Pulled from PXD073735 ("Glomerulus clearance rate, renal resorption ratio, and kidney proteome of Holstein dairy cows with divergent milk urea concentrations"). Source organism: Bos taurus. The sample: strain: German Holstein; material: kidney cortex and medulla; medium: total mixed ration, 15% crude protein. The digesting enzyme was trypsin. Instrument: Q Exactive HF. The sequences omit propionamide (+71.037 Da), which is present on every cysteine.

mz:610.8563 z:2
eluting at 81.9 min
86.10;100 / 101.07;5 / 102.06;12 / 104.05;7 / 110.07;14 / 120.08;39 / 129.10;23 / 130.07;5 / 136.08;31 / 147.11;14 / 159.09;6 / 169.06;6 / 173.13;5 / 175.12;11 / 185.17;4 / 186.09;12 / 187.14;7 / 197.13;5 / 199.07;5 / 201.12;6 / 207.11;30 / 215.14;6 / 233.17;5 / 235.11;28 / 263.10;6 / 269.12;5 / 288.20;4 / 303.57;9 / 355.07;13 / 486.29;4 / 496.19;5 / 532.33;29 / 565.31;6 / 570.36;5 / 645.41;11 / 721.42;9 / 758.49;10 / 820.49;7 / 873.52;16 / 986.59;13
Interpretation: AYLDLLPFIR [0.99]
Modifications: none; Molecular formula: C60H93N13O14; Calculated monoisotopic mass: 1219.6965 Da; Intensity explained: 60%; Backbone bonds with an ion: 7 of 9; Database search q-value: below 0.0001; Residues whose order the peaks leave open: A1-Y2, P7-F8
Matched peaks:
86.10,Imm-L/I
120.08,Imm-F
136.08,Imm-Y
175.12,y1
207.11,a2
235.11,b2
288.20,y2
532.33,y4
645.41,y5
758.49,y6
873.52,y7
986.59,y8